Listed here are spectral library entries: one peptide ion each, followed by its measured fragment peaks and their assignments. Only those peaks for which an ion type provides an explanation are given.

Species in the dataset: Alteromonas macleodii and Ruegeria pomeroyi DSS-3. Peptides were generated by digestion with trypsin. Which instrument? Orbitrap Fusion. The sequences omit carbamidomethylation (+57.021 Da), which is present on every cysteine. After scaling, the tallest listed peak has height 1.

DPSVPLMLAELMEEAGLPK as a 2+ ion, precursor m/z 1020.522
183.148[0.106] [internal-PL-CO]
185.091[0.081] [a2]
185.128[0.019] [internal-LA]
195.076[0.096] [b2-H2O]
197.127[0.019] [internal-VP]
211.143[0.176] [internal-PL]
213.086[0.108] [b2]
217.136[0.018] [internal-LM-CO]
226.154[0.027] [y2-H2O]
244.164[0.176] [y2]
245.131[0.022] [internal-LM]
282.107[1.000] [b3-H2O]
300.118[0.311] [b3]
342.183[0.140] [internal-PLM]
357.248[0.024] [y3]
371.191[0.075] [a4]
381.175[0.289] [b4-H2O]
399.183[0.053] [b4]
414.270[0.038] [y4]
455.266[0.064] [internal-PLML]
485.308[0.048] [y5]
526.303[0.054] [internal-PLMLA]
614.349[0.037] [y6]
655.345[0.092] [internal-PLMLAE]
743.391[0.042] [y7]
821.430[0.019] [y15++]
821.932[0.029] [y15++ M+1]
874.428[0.080] [y8]
987.516[0.053] [y9]
1116.554[0.067] [y10]
1187.594[0.119] [y11]
1300.675[0.094] [y12]
1431.720[0.068] [y13]
1641.855[0.361] [y15]
1642.852[0.415] [y15 M+1]
Confidence: 99%